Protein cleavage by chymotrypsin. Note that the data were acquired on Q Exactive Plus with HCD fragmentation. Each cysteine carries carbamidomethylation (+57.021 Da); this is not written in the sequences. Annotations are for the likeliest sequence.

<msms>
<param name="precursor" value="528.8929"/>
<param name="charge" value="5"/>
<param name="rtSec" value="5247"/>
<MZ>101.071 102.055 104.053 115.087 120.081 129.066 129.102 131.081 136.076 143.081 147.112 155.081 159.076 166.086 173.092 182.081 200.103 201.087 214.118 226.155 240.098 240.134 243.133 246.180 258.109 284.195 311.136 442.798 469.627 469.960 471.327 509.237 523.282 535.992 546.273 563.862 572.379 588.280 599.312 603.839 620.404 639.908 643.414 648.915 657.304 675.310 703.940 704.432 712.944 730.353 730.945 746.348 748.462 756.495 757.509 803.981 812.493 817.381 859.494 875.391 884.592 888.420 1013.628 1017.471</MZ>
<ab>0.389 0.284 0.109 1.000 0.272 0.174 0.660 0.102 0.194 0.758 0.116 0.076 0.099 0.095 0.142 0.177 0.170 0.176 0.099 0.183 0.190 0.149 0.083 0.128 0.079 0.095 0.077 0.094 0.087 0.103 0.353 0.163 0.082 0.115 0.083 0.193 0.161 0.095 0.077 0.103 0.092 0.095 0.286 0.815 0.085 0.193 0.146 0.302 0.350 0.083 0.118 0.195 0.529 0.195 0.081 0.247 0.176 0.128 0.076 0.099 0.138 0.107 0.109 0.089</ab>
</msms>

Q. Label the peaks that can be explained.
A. 147.112 -> y(1) | 246.180 -> y(2) | 471.327 -> y(4) | 572.379 -> y(5) | 643.414 -> y(6) | 756.495 -> y(7) | 884.592 -> y(8) | 442.798 -> y(8)^2 | 1013.628 -> y(9) | 563.862 -> y(10)^2 | 620.404 -> y(11)^2 | 648.915 -> y(12)^2 | 712.944 -> y(13)^2 | 748.462 -> y(14)^2 | 812.493 -> y(15)^2 | 143.081 -> b(2) | 214.118 -> b(3) | 599.312 -> b(7) | 730.353 -> b(8) | 817.381 -> b(9) | 888.420 -> b(10) | 1017.471 -> b(11) | 509.237 -> b(11)^2 | 129.102 -> y(1)-18 | 639.908 -> y(12)-18^2 | 703.940 -> y(13)-18^2 | 704.432 -> y(13)-17^2 | 803.981 -> y(15)-17^2 | 115.087 -> a(2) | 129.066 -> AG internal | 131.081 -> SA-28 internal | 155.081 -> AT-18 internal | 159.076 -> SA internal | 173.092 -> AT internal | 200.103 -> QA internal | 201.087 -> AE internal | 226.155 -> PK internal | 240.098 -> EQ-18 internal | 243.133 -> LE internal | 258.109 -> EQ internal | 284.195 -> GLL internal | 101.071 -> imm Q | 102.055 -> imm E | 104.053 -> imm M

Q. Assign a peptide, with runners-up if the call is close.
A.
1. AAAEKAGMSAEQAQGLLEKIATPKVK (0.99)

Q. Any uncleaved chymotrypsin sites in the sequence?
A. 2, after L16 and L17.

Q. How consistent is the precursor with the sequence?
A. theoretical_mz=528.8936; error=-1.3 ppm.

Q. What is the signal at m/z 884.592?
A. The identity of the m/z 884.592 peak is y(8): the last 8 residues (KIATPKVK), charge 1+.

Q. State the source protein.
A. Glutathione S-transferase kappa 1 (GSTK1, Q9Y2Q3), residues 140 to 165.